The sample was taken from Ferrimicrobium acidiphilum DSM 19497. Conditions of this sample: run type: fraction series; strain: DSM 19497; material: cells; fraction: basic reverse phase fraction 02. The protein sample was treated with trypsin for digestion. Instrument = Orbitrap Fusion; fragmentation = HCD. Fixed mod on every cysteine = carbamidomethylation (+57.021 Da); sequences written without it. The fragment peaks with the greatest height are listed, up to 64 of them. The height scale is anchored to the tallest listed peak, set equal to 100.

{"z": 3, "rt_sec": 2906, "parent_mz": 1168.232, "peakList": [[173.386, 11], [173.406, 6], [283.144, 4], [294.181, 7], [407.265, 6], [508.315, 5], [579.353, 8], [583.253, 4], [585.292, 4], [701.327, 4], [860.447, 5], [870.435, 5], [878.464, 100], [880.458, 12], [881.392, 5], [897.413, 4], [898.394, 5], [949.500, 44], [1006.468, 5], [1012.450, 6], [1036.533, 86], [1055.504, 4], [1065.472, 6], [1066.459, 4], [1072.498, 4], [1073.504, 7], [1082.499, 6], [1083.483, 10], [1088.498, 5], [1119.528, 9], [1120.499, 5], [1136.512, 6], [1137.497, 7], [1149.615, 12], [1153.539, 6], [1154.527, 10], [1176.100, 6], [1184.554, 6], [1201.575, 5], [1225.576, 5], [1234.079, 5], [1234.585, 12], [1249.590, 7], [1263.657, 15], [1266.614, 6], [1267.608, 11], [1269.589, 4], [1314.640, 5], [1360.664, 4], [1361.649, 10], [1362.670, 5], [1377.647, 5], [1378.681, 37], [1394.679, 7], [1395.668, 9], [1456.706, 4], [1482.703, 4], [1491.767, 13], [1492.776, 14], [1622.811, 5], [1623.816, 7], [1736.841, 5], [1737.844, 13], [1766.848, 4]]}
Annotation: 283.144 a2; 294.181 y2; 407.265 y3; 508.315 y4; 579.353 y5; 583.253 b5; 585.292 internal PSDATL; 860.447 y8-H2O; 878.464 y8; 898.394 b8; 949.500 y9; 1012.450 b9; 1036.533 y10; 1065.472 b10-H2O; 1066.459 b10-NH3; 1083.483 b10; 1136.512 b11-H2O; 1137.497 b11-NH3; 1149.615 y11; 1154.527 b11; 1249.590 b12-H2O; 1263.657 y12; 1267.608 b12; 1360.664 y13-H2O; 1361.649 y13-NH3; 1377.647 b13-H2O; 1378.681 y13; 1394.679 y27-NH3²⁺; 1395.668 b13; 1482.703 b14; 1491.767 y14; 1492.776 y14 isotope; 1622.811 y15; 1623.816 y15 isotope; 1736.841 y16; 1766.848 b17
Candidate: YFSNAN[Deamidated]SLNAALQSGQVNMIDNLSAPSDATLFK
Assignment confidence: 0.35
Close rivals: YFSNANSLN[Deamidated]AALQSGQVNMIDNLSAPSDATLFK (0.25); YFSNANSLNAALQSGQVN[Deamidated]MIDNLSAPSDATLFK (0.20); YFSNANSLNAALQSGQ[Deamidated]VNMIDNLSAPSDATLFK (0.05)
Protein match: Heme-binding protein A (hbpA, A0A0D8FTQ9)
Location: 234-266
Species: Ferrimicrobium acidiphilum